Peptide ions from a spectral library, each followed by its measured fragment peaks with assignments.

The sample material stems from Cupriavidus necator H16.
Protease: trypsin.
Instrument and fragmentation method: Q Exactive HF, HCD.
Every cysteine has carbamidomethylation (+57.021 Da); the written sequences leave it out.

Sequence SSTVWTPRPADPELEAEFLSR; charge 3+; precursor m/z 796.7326
173.129,787 <internal TV-CO>|175.119,474 <y1>|201.124,497 <internal TV>|211.108,356|228.134,908|240.098,1580|258.109,4339 <b3-H2O>|276.119,985 <b3>|329.182,491|343.161,1453
347.193,467 <a4>|357.177,2322 <b4-H2O>|375.186,713 <b4>|443.233,504|522.304,958 <y4>|537.278,860 <internal PRPAD>|561.266,382 <b5>|595.806,427 <y10 2+>|638.326,910|651.347,803 <y5>
722.383,1724 <y6>|824.405,2366|851.426,1422 <y7>|863.942,4266 <y15 2+>|875.438,2842|892.450,504|914.466,4014 <y16 2+>|964.512,1085 <y8>|990.464,1271|998.501,1209 <y17-H2O 2+>
1007.505,9999 <y17 2+>|1050.500,385|1052.449,407|1057.040,1466 <y18 2+>|1107.562,768 <y19 2+>|1137.532,1225|1190.606,4125 <y10>|1198.587,692 <b11>|1250.615,524|1365.646,1246
Est. probability: 0.99

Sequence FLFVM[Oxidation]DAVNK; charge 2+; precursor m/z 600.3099
86.097,4333 <L/I immonium>|120.081,9999 <F immonium>|129.102,880 <y1-H2O>|147.113,673 <y1>|187.071,621 <internal DA>|219.149,1902 <internal FV-CO>|229.118,433|233.165,9618 <a2>|244.129,372 <y2-NH3>|244.166,942
247.144,685 <internal FV>|261.159,5488 <b2>|263.070,430 <internal M[Oxidation]D>|315.203,407|334.107,402 <internal M[Oxidation]DA>|360.224,727 <y3>|363.206,334|394.180,358 <internal FVM[Oxidation]>|396.700,475 <y7 2+>|408.228,933 <b3>
415.183,377|431.261,959 <y4>|433.176,657 <internal VM[Oxidation]DA>|470.234,627 <y8 2+>|546.288,1119 <y5>|575.322,505|580.243,894|624.407,425|629.325,1072 <y6-CH4SO>|679.311,344
688.406,939|693.323,3012 <y6>|728.393,1126 <y7-CH4SO>|787.476,643|792.392,2339 <y7>|838.503,463|875.462,2583 <y8-CH4SO>|902.500,909|939.460,4018 <b8>|1052.545,355 <y9>
Est. probability: 0.99

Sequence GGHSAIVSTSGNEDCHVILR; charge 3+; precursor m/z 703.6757
175.119,5693 <y1>|224.114,1999 <a3>|225.098,2095 <internal HS>|234.099,4755 <b3-H2O>|252.109,9999 <b3>|272.160,2695 <internal SAI>|288.203,4689 <y2>|321.130,2046 <b4-H2O>|339.141,5424 <b4>|392.168,5937 <b5-H2O>
399.226,2707 <y6 2+>|401.287,7895 <y3>|410.178,7846 <b5>|500.356,4836 <y4>|523.262,8178 <b6>|604.303,2226|604.634,2839|606.792,2214 <y10 2+>|622.331,5019 <b7>|637.414,4069 <y5>
650.310,4558 <y11 2+>|659.991,2241|665.663,2044 <y18 3+>|692.001,2088|692.330,3610|697.673,4558 <p-H2O 3+>|700.834,2697 <y12 2+>|744.349,7416 <y13 2+>|793.883,6957 <y14 2+>|797.444,4094 <y6>
850.427,2695 <y15 2+>|886.447,2492|912.473,5893 <y7>|929.460,3242 <y17 2+>|1041.515,3344 <y8>|1155.559,2245 <y9>|1212.580,4748 <y10>|1299.612,5263 <y11>|1400.659,2206 <y12>|1487.691,4658 <y13>
Est. probability: 0.99

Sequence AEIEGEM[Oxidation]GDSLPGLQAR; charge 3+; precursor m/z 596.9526
129.103,253|136.076,287|143.118,265|155.082,420 <internal PG>|157.134,555|166.086,918|173.092,876 <a2>|175.119,803 <y1>|185.129,633|201.087,1526 <b2>
209.103,282|243.134,285 <internal EI>|247.111,491|314.171,495 <b3>|320.092,261 <internal M[Oxidation]GD>|321.190,4641 <y6 2+>|374.216,403 <y3>|487.299,600 <y4>|506.156,340|544.320,2038 <y5>
584.357,544|585.358,608|593.188,258|622.342,250|624.346,264 <y6-NH3>|629.279,303 <b6>|641.373,9999 <y6>|717.390,290|720.403,309|721.406,396
820.478,286|832.418,376|841.490,334 <y8>|878.465,370|945.500,1081|948.533,269|1007.510,577|1017.384,702 <b10-H2O>|1035.394,524 <b10>|1078.545,458
Est. probability: 0.99